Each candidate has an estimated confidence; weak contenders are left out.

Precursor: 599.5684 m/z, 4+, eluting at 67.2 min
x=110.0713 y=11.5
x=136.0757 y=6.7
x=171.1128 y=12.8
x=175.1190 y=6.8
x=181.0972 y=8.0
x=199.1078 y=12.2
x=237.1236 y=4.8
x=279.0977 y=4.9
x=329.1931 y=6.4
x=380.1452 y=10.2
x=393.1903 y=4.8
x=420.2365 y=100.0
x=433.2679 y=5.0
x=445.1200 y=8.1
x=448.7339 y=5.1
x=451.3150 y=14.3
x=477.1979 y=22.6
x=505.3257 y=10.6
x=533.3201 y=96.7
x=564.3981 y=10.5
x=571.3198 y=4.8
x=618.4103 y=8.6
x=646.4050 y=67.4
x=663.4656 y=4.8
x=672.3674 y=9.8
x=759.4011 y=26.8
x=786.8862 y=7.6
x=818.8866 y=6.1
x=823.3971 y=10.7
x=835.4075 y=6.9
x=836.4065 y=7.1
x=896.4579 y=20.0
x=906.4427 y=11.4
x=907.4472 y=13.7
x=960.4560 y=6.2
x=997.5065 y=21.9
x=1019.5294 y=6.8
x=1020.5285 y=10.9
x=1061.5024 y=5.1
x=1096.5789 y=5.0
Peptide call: (itraq8)-DIILPTYDVTHSTLEAM(ox)R [confident]
Monoisotopic mass: 2394.2408 Da; Precursor error: +1.6 ppm; Bond coverage: 9 of 17; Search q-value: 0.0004; Source protein: Protein O-glucosyltransferase 3 (Poglut3, Q566E5); Precursor neutral mass: 2394.244 Da
Peak labels: {"110.0713": "immonium H", "136.0757": "immonium Y", "171.1128": "PT-CO internal", "175.1190": "y(1)", "181.0972": "PT-H2O internal", "199.1078": "PT internal", "279.0977": "YD internal", "329.1931": "y(3)-CH4SO", "380.1452": "TYD internal", "393.1903": "y(3)", "420.2365": "b(1)", "477.1979": "PTYD internal", "505.3257": "a(2)", "533.3201": "b(2)", "571.3198": "y(5)-CH4SO", "618.4103": "a(3)", "646.4050": "b(3)", "672.3674": "y(6)-CH4SO", "759.4011": "y(7)-CH4SO", "786.8862": "y(14)-CH4SO 2+", "818.8866": "y(14) 2+", "823.3971": "y(7)", "896.4579": "y(8)-CH4SO", "960.4560": "y(8)", "997.5065": "y(9)-CH4SO", "1061.5024": "y(9)", "1096.5789": "y(10)-CH4SO"}

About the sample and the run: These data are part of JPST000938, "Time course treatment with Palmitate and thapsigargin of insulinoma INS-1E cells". This one is from Rattus rattus. Conditions of this sample: material: INS-1E insulinoma cells; strain: INS-1E. Digest: trypsin. The mass spectrometer used was LTQ Orbitrap Velos, with HCD as the fragmentation method.